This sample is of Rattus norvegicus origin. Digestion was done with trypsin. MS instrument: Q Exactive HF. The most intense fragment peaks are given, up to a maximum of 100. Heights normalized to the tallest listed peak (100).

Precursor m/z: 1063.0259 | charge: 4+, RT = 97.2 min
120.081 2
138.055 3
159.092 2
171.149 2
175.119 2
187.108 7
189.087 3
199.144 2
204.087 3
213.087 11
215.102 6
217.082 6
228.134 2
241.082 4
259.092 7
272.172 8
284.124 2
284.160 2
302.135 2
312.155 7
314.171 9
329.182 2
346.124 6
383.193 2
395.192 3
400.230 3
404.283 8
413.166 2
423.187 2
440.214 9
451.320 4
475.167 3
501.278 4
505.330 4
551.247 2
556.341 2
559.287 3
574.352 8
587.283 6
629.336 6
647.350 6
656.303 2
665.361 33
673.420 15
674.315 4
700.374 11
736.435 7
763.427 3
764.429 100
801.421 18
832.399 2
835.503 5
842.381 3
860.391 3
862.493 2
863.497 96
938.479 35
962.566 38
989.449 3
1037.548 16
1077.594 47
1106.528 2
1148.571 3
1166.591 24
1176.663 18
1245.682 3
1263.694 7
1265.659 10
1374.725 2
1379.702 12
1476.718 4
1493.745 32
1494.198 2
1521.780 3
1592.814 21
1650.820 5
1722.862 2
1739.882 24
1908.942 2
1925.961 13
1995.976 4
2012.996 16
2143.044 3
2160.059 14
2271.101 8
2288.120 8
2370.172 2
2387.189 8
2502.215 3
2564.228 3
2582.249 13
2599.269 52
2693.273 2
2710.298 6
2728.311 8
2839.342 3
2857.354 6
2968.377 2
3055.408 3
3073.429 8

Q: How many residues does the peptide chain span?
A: Residues: 34.

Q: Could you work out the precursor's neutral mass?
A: That works out to 4248.074 Da: (m/z − 1.00728) × 4.

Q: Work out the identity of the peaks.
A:
175.119: y1
272.172: y2
400.230: y3
501.278: y4
629.336: y5
700.374: y6
801.421: y7
938.479: y8
1037.548: y9
1166.591: y10
1265.659: y11
1379.702: y12
1493.745: y13
1592.814: y14
1739.882: y15
1925.961: y16
2012.996: y17
2160.059: y18
2288.120: y19
2387.189: y20
2502.215: y21
2599.269: y22
2728.311: y23
2857.354: y24
3073.429: y26
404.283: b1
505.330: b2
665.361: b3
764.429: b4
863.497: b5
962.566: b6
1077.594: b7
1176.663: b8
1263.694: b9
1521.780: b11
1650.820: b12
1148.571: y10-H2O
1476.718: y13-NH3
1722.862: y15-NH3
1908.942: y16-NH3
1995.976: y17-NH3
2143.044: y18-NH3
2271.101: y19-NH3
2370.172: y20-NH3
2582.249: y22-NH3
2710.298: y23-H2O
2839.342: y24-H2O
2968.377: y25-H2O
3055.408: y26-H2O
647.350: b3-H2O
1245.682: b9-H2O
1374.725: b10-H2O
736.435: a4
835.503: a5
171.149: internal-VV-CO
187.108: internal-VS
189.087: internal-SE-CO
199.144: internal-VV
213.087: internal-PD
215.102: internal-VD
217.082: internal-SE
228.134: internal-VQ
241.082: internal-EE-H2O
259.092: internal-EE
284.124: internal-DVS-H2O
302.135: internal-DVS
312.155: internal-PDV
314.171: internal-VVD
346.124: internal-SEE
440.214: internal-PDVQ
475.167: internal-SEEE
587.283: internal-PDVQF
674.315: internal-PDVQFS
120.081: immonium F
159.092: immonium W

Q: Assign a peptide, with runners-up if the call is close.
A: [TMTpro]-VTC[Carbamidomethyl]VVVDVSEEEPDVQFSWFVNNVEVHTAQTQPR - secure, 99%

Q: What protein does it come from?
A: Ig gamma-2B chain C region (Igh-1a, P20761), residues 145 to 178; the same sequence is also encoded elsewhere (other genes: 1).